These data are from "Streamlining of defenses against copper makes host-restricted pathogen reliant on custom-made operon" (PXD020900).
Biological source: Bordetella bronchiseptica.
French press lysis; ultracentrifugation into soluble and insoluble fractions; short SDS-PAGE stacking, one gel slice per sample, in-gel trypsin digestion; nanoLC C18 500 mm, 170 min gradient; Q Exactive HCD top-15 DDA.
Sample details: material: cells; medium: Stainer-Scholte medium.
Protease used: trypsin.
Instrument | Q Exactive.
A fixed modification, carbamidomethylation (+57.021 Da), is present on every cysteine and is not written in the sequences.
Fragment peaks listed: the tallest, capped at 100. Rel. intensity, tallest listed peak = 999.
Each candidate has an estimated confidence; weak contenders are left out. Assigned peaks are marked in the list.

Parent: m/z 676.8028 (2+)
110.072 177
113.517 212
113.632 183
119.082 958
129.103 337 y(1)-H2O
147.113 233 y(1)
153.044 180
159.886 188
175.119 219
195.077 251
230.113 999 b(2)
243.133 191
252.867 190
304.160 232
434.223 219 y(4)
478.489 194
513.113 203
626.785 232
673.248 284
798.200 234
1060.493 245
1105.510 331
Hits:
1) TQLNEDAM[Oxidation]ASEK [0.90]
Modifications: oxidation on M8 | Molecular formula: C53H89N15O24S | Error: -1.1 ppm | Explained intensity: 28% | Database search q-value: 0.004 | Protein match: Transaldolase (tal, Q7WME6) | Species: Bordetella bronchiseptica | Observed mass: 1351.591 Da